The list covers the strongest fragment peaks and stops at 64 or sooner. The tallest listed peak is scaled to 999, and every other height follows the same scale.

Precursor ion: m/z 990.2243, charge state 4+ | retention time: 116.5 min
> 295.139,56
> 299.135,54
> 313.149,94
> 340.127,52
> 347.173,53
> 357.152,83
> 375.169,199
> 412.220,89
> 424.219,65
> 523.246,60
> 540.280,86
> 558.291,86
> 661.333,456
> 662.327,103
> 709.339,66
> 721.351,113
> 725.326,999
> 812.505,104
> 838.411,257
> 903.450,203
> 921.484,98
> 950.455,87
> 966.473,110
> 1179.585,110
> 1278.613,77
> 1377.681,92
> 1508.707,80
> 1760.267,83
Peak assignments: y3 (424.219); y6 (725.326); y7 (838.411); y8 (966.473); y10 (1179.585); y12 (1377.681); b6 (558.291); b7 (721.351); y6-CH4SO (661.333); b5-H2O (412.220); b6-H2O (540.280); b9-H2O (903.450); internal NPT-H2O (295.139); internal NPT (313.149); internal NNQ (357.152); internal QM(+15.99)V (375.169)
Plausible peptides: {"LGGTTQYTVNNQM(+15.99)VNATLMNIADNPTNVQLPGM(+15.99)YNK": 0.45, "LGGTTQYTVNNQMVNATLM(+15.99)NIADNPTNVQLPGM(+15.99)YNK": 0.45}
Same sequence; the site is what is uncertain.

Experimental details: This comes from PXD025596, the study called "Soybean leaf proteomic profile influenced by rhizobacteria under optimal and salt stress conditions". The biological source of the sample is Glycine max. Recorded for this sample: material: leaf; setting: growth chamber, vermiculite; time: 28 days after planting. Digested with trypsin. The instrument was Q Exactive HF.